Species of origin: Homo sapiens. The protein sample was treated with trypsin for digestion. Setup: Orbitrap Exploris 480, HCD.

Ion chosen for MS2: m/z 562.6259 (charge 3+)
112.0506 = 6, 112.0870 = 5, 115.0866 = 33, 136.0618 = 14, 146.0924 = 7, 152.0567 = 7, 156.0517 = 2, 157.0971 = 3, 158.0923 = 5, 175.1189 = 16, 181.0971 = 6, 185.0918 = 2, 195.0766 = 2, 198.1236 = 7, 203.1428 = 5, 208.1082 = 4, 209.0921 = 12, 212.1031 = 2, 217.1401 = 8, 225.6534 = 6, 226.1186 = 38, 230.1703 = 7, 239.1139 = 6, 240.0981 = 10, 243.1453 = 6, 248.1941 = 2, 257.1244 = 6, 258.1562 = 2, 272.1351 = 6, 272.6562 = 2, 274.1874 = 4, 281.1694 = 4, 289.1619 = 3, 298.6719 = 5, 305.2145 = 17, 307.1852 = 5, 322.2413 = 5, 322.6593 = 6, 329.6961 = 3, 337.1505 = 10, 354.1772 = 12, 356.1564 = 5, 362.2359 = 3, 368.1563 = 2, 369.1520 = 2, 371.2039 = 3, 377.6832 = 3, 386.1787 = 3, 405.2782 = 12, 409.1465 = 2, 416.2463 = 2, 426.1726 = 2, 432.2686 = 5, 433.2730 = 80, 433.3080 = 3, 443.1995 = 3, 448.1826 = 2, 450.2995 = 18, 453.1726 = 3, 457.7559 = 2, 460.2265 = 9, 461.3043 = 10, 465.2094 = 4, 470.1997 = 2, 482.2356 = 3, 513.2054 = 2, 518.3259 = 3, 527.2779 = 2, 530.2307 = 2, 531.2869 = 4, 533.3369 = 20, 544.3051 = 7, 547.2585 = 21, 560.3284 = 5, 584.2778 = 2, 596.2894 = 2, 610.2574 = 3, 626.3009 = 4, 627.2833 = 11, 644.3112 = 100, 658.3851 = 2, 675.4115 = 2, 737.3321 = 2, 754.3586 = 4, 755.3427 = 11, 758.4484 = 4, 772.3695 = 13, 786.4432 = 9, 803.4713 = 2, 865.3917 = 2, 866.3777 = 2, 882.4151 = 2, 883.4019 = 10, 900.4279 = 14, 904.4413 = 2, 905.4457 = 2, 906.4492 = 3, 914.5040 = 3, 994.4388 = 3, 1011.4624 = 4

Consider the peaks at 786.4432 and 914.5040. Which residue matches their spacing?
Measured gap 128.0608 versus residue mass 128.0586: a match to glutamine (Q).

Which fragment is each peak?
175.1189 is y1 +R, 289.1619 is y2 +N, 460.2265 is y4 +GN, 547.2585 is y5 +S, 644.3112 is y6 +P, 322.6593 is y6++, 772.3695 is y7 +Q, 900.4279 is y8 +Q, 433.2730 is b1 +(tmtpro)-Q, 658.3851 is b3 +QP, 786.4432 is b4 +Q, 914.5040 is b5 +Q, 158.0923 is y1-NH3, 272.1351 is y2-NH3, 386.1787 is y3-NH3, 443.1995 is y4-NH3, 530.2307 is y5-NH3, 626.3009 is y6-H2O, 627.2833 is y6-NH3, 754.3586 is y7-H2O, 755.3427 is y7-NH3, 377.6832 is y7-H2O++, 882.4151 is y8-H2O, 883.4019 is y8-NH3, 1011.4624 is y9-NH3, 544.3051 is b2-NH3, 405.2782 is a1, 533.3369 is a2, 758.4484 is a4, 157.0971 is internal PS-CO, 185.0918 is internal PS, 198.1236 is internal QP-CO, 226.1186 is internal QP, 257.1244 is internal QQ, 354.1772 is internal QPQ, 356.1564 is internal PSGN, 470.1997 is internal PSGNN, 482.2356 is internal QPQQ, 112.0870 is imm. R-NH3, 305.2145 is intact tag

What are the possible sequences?
(tmtpro)-QQPQQQPSGNNR
Est. probability: 0.99

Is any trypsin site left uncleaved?
Missed cleavages: none.